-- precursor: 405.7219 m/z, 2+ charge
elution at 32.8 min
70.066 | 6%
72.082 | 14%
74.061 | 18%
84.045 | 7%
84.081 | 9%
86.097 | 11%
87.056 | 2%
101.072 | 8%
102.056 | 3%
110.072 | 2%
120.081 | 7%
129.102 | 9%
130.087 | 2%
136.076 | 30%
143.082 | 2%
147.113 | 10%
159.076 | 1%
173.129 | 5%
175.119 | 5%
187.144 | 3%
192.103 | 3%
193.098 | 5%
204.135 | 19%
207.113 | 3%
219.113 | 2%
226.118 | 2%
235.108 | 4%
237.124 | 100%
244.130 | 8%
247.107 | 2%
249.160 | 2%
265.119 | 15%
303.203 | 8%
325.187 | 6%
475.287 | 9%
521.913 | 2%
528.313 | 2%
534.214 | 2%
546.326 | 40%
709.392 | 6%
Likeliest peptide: TYAATVGK
Reliability: 0.99
Formula: C36H59N9O12; Calculated mass: 809.4283 Da; Share of listed intensity explained: 79%; Backbone bonds with an ion: 6 of 7; Protein match: RL32, ribosomal protein 32 60S large ribosomal subunit (RL32, B8C9W9); Location: 95-102; Observed mass: 809.429 Da; Order taken from the database: A4-T5
Identified fragments:
imm V 72.082
a1+ 74.061
imm K-NH3 84.081
y1-H2O+ 129.102
y1-NH3+ 130.087
imm Y 136.076
internal-AA 143.082
y1+ 147.113
y2+ 204.135
internal-YA-CO 207.113
internal-AAT-H2O 226.118
internal-YA 235.108
a2+ 237.124
internal-AAT 244.130
b2-H2O+ 247.107
b2+ 265.119
y3+ 303.203
y5+ 475.287
y6-H2O+ 528.313
y6+ 546.326
y7+ 709.392

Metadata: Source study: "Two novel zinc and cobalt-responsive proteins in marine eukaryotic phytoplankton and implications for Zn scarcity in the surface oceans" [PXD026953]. Conditions of this sample: organism: Thalassiosira pseudonana; strain: CCMP1335; material: whole cells; treatment: zinc added (no cobalt); time: log phase; medium: EDTA-buffered trace metal seawater medium. The sample was digested using trypsin. The peptides were measured on Q Exactive.